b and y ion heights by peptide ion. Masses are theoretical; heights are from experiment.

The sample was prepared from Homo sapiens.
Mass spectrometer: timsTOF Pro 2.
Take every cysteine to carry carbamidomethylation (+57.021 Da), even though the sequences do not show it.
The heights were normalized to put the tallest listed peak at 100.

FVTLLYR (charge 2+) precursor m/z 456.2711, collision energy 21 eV
mass=247.1441;height=10 (b2)
mass=338.1823;height=11 (y2)
mass=348.1918;height=16 (b3)
mass=451.2664;height=15 (y3)
mass=461.2758;height=13 (b4)
mass=564.3504;height=28 (y4)
mass=574.3599;height=1 (b5)
mass=665.3981;height=100 (y5)
mass=764.4665;height=12 (y6)

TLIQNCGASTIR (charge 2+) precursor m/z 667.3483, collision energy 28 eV
mass=328.2231;height=51 (b3)
mass=389.2507;height=63 (y3)
mass=456.2816;height=70 (b4)
mass=476.2827;height=37 (y4)
mass=547.3198;height=59 (y5)
mass=570.3246;height=54 (b5)
mass=604.3413;height=38 (y6)
mass=730.3552;height=43 (b6)
mass=764.3719;height=89 (y7)
mass=858.4138;height=46 (b8)
mass=878.4149;height=62 (y8)
mass=945.4459;height=62 (b9)
mass=1006.4734;height=100 (y9)
mass=1119.5575;height=38 (y10)

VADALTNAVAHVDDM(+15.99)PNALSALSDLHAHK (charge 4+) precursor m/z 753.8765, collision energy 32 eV
mass=286.1397;height=35 (b3)
mass=357.1768;height=34 (b4)
mass=460.7511;height=81 (y8++)
mass=470.2609;height=25 (b5)
mass=492.2677;height=66 (y4)
mass=571.3086;height=75 (b6)
mass=596.3276;height=74 (y11++)
mass=605.3518;height=65 (y5)
mass=685.3515;height=59 (b7)
mass=720.3787;height=43 (y6)
mass=756.3887;height=49 (b8)
mass=770.3590;height=95 (b15++)
mass=807.4108;height=38 (y7)
mass=810.9117;height=72 (y15++)
mass=868.4252;height=64 (y16++)
mass=920.4948;height=53 (y8)
mass=967.9675;height=78 (b19++)
mass=991.5320;height=38 (y9)
mass=1011.4835;height=28 (b20++)
mass=1078.5640;height=33 (y10)
mass=1191.6481;height=100 (y11)
mass=1221.5952;height=86 (y23++)
mass=1272.1190;height=60 (y24++)

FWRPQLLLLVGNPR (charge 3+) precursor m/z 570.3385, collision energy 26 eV
mass=334.1550;height=44 (b2)
mass=414.7294;height=40 (b6++)
mass=443.2361;height=62 (y4)
mass=527.8135;height=75 (b8++)
mass=542.3045;height=51 (y5)
mass=584.3555;height=79 (b9++)
mass=655.3886;height=55 (y6)
mass=715.3674;height=57 (b5)
mass=768.4727;height=39 (y7)
mass=781.4699;height=47 (y13++)
mass=828.4515;height=8 (b6)
mass=881.5567;height=43 (y8)
mass=941.5356;height=100 (b7)
mass=1054.6196;height=27 (b8)

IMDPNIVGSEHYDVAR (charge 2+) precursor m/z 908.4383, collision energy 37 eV
mass=345.2245;height=80 (y3)
mass=623.3148;height=93 (y5)
mass=760.3737;height=98 (y6)
mass=783.4069;height=76 (b7)
mass=840.4284;height=84 (b8)
mass=889.4163;height=64 (y7)
mass=1033.4697;height=96 (y9)
mass=1132.5382;height=100 (y10)